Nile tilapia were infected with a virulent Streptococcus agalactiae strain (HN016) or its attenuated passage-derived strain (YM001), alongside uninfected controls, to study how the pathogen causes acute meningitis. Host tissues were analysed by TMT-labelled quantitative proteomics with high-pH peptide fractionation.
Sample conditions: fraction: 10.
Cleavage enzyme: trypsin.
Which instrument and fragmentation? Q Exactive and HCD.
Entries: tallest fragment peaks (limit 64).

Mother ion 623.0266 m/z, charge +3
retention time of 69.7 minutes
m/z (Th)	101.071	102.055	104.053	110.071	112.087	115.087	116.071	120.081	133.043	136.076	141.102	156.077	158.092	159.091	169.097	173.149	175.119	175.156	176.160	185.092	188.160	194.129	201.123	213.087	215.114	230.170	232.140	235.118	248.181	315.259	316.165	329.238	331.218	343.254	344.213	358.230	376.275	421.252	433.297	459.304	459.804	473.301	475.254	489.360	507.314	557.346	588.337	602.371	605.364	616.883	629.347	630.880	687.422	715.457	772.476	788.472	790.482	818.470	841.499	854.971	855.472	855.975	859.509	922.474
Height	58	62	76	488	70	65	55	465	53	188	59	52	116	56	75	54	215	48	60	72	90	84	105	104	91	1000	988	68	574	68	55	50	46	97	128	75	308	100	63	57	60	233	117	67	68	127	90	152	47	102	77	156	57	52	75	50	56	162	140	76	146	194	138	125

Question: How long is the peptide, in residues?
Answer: 12 residues in total.

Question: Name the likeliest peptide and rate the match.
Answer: (tmt)-NMLK(tmt)PAFIFDGR (confidence 0.99)

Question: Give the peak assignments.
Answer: [(175.12, "y1+"), (232.14, "y2+"), (922.47, "y8+"), (344.21, "b1+"), (475.25, "b2+"), (588.34, "b3+"), (473.30, "b4++"), (557.35, "b6++"), (630.88, "b7++"), (687.42, "b8++"), (818.47, "b10++"), (158.09, "y1-NH3+"), (215.11, "y2-NH3+"), (316.17, "int(PAF)"), (104.05, "M immonium"), (112.09, "R-NH3 immonium"), (120.08, "F immonium"), (230.17, "intact tag")]

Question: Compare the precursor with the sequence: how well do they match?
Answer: The mass error is -0.6 ppm, as the calculated m/z is 623.0270.

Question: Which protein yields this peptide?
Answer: UDP-glucose 6-dehydrogenase (UGDH, A0A669C260), residues 433 to 444.

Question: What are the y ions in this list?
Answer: y1, y2 and y8.